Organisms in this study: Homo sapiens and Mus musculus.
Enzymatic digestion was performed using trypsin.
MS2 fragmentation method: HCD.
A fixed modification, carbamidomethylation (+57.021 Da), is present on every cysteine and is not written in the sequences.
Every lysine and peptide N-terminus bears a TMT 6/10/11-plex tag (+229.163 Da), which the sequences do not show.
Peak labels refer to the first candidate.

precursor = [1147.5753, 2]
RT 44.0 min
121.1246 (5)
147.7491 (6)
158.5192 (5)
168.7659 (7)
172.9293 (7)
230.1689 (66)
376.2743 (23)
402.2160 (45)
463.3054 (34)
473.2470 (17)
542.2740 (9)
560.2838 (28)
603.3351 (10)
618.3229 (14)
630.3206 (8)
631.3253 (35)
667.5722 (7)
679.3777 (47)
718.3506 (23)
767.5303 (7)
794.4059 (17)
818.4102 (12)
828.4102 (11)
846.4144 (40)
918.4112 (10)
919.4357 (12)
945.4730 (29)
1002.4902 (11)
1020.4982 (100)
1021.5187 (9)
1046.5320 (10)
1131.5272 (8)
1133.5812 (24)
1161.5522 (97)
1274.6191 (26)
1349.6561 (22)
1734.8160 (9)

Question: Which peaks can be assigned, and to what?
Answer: 230.1689 is tag ion; 376.2743 is y1; 402.2160 is b2; 463.3054 is y2; 473.2470 is b3; 542.2740 is b4-H2O; 560.2838 is b4; 631.3253 is b5; 679.3777 is y4; 718.3506 is b6; 794.4059 is y5; 818.4102 is a7; 828.4102 is b7-H2O; 846.4144 is b7; 945.4730 is b8; 1002.4902 is y7-H2O; 1020.4982 is y7; 1046.5320 is b9; 1133.5812 is y8; 1161.5522 is b10; 1274.6191 is b11; 1349.6561 is y10

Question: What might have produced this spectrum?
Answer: GDASASQVTDIPEDSESK
ID confidence: 99%

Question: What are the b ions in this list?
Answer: b2, b3, b4, b5, b6, b7, b8, b9, b10 and b11.

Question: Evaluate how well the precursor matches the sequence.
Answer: The theoretical value, m/z 1147.5736, yields a relative error of +1.5 ppm.